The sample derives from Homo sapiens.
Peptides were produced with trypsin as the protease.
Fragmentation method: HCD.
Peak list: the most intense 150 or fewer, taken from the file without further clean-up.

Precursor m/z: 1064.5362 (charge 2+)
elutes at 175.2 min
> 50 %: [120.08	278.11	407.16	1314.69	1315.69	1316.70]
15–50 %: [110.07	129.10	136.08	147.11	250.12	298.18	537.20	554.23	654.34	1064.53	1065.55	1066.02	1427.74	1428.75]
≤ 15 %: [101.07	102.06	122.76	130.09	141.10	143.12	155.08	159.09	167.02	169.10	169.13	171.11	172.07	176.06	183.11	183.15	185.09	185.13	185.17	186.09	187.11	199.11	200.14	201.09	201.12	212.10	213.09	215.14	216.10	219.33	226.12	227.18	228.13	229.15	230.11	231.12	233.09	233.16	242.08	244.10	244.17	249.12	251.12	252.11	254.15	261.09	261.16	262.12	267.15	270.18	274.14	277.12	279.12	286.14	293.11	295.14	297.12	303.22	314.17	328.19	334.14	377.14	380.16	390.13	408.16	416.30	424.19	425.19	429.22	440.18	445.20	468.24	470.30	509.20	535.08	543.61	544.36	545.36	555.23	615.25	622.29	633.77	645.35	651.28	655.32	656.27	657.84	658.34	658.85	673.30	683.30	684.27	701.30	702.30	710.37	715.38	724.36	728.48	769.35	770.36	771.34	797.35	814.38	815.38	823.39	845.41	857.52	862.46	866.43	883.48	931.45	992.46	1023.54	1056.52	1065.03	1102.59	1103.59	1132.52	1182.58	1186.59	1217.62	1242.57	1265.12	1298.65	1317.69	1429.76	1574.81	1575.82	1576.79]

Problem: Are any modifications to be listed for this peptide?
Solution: No, nothing to report.

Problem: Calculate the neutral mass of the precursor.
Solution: The value is 2127.058 Da, the product of (m/z − 1.00728) and 2.

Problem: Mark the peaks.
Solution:
- y1, 147.11
- y2, 303.22
- y3, 416.30
- y4, 544.36
- y6, 728.48
- y7, 857.52
- y10, 1217.62
- y11, 1314.69
- y11++, 657.84
- b2, 278.11
- b3, 407.16
- b4, 554.23
- b5, 701.30
- b6, 814.38
- y1-H2O, 129.10
- y1-NH3, 130.09
- b2-NH3, 261.09
- b3-NH3, 390.13
- b4-NH3, 537.20
- b5-NH3, 684.27
- b6-NH3, 797.35
- a2, 250.12
- a5, 673.30
- PD-CO internal, 185.09
- AL internal, 185.13
- EA internal, 201.09
- PD internal, 213.09
- FL-CO internal, 233.16
- EF-CO internal, 249.12
- FL internal, 261.16
- FF-CO internal, 267.15
- EF internal, 277.12
- YE internal, 293.11
- FF internal, 295.14
- EAL internal, 314.17
- YEF internal, 440.18
- immonium Q, 101.07
- immonium E, 102.06
- immonium F, 120.08
- immonium Y, 136.08
- a2 13C, 251.12
- b2 13C, 279.12
- b3 13C, 408.16
- y4 13C, 545.36
- b4 13C, 555.23
- y11++ 13C, 658.34
- y11++ 13C2, 658.85
- b5 13C, 702.30
- b6 13C, 815.38
- y11 13C, 1315.69
- y11 13C2, 1316.70

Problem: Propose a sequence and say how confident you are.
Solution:
1. NYEFFLPDNMEALQIRK [99%]

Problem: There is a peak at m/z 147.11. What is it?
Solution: For m/z 147.11, the assignment is y1: the last residue (K), charge 1+.

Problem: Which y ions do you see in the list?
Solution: y1, y2, y3, y4, y6, y7, y10 and y11.

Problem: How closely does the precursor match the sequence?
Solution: m/z (calc) = 1064.5302; error = +5.6 ppm.

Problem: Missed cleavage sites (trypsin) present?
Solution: 1 skipped, after R16.